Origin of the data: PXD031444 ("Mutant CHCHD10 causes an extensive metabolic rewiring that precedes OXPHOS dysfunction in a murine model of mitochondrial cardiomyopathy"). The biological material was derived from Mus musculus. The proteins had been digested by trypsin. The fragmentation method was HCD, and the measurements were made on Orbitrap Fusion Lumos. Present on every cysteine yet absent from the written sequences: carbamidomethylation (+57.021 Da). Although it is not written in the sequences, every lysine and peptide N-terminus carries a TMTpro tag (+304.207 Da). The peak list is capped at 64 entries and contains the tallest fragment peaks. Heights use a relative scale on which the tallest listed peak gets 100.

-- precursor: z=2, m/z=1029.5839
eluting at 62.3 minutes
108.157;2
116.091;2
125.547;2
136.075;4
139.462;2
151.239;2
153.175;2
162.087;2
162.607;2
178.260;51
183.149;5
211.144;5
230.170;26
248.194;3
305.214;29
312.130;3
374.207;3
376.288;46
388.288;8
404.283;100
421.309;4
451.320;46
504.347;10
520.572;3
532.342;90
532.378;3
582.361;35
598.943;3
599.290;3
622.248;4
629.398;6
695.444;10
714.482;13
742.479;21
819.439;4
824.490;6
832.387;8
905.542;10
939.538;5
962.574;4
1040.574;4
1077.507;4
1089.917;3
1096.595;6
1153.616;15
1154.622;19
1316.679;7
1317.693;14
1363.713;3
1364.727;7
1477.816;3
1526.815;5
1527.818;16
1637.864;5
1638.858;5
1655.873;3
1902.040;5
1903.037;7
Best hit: VQPIYGGTNEIMK
Reliability: 99%
PTMs: only the fixed ones
Formula: C80[13C]14H154N18[15N]4O26S
Calculated mass: 2057.1476 Da
Precursor error: +2.7 ppm
Intensity explained: 71%
Cleavages seen: 10 of 12
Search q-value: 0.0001
Protein: Long-chain specific acyl-CoA dehydrogenase, mitochondrial (Acadl, P51174)
Taxon: Mus musculus
Stretches of unproven order: G7-N9
Identified fragments:
451.32 y1
582.36 y2
695.44 y3
824.49 y4
1096.60 y7
1153.62 y8
1316.68 y9
1526.82 y11
404.28 b1
532.34 b2
629.40 b3
742.48 b4
905.54 b5
962.57 b6
1363.71 b10
1637.86 y12-NH3
819.44 y12-NH3++
376.29 a1
504.35 a2
714.48 a4
183.15 internal-PI-CO
211.14 internal-PI
374.21 internal-PIY
136.08 immonium Y
305.21 cleaved tag
1154.62 y8 M+1
1638.86 y12-NH3 M+1